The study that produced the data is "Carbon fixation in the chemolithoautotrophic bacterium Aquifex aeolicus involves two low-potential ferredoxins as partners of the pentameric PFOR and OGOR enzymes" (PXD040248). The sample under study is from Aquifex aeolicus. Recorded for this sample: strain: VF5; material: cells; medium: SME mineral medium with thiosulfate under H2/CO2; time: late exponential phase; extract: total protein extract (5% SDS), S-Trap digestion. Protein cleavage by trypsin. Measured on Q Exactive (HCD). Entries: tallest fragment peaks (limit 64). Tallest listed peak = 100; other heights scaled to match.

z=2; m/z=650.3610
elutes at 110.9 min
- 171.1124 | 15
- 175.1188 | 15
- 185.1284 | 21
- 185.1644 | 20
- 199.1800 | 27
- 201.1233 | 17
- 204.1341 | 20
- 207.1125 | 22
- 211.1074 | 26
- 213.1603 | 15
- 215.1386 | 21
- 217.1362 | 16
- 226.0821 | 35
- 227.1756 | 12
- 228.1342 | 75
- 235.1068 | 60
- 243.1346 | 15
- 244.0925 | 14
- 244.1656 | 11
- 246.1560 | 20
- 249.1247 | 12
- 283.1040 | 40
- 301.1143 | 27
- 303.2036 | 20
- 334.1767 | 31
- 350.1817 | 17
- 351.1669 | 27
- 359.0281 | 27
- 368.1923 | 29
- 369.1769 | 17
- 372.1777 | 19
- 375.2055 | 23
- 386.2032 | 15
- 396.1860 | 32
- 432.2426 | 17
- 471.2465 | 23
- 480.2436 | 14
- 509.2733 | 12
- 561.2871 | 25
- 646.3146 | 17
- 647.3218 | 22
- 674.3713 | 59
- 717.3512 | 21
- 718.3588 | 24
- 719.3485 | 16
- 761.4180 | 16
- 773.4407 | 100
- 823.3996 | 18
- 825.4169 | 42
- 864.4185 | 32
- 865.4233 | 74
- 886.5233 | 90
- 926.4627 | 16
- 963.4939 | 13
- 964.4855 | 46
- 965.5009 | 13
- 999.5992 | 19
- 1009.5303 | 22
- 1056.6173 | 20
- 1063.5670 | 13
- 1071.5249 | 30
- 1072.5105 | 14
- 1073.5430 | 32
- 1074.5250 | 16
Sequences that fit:
1. ENGLIVIEEVGK | high, 99%
Molecular formula: C57H98N14O20; Calculated monoisotopic mass: 1298.7082 Da; Mass error: -0.6 ppm; Share of listed intensity explained: 33%; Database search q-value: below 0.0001; Protein: ATP phosphoribosyltransferase (hisG, O67543); Location: 163-174; Residues whose order the peaks leave open: E1-N2, G11-K12
Ion assignments:
mz,ion
773.4407,y7
886.5233,y8
674.3713,y6
283.1040,b3-H2O
226.0821,b2-H2O
396.1860,b4-H2O
301.1143,b3
561.2871,y5
471.2465,internal-VIEE
303.2036,y3
204.1341,y2
372.1777,internal-IEE
999.5992,y9
432.2426,y4
244.0925,b2
509.2733,b5-H2O
Apparently also in the isolation window: YAVVFAGIDDAR, 2+, precursor 648.83. Ions: y1 175.1188, b2 235.1068, y2 246.1560, b3 334.1767, y6 646.3146, y7 717.3512, y8 864.4185, y9 963.4939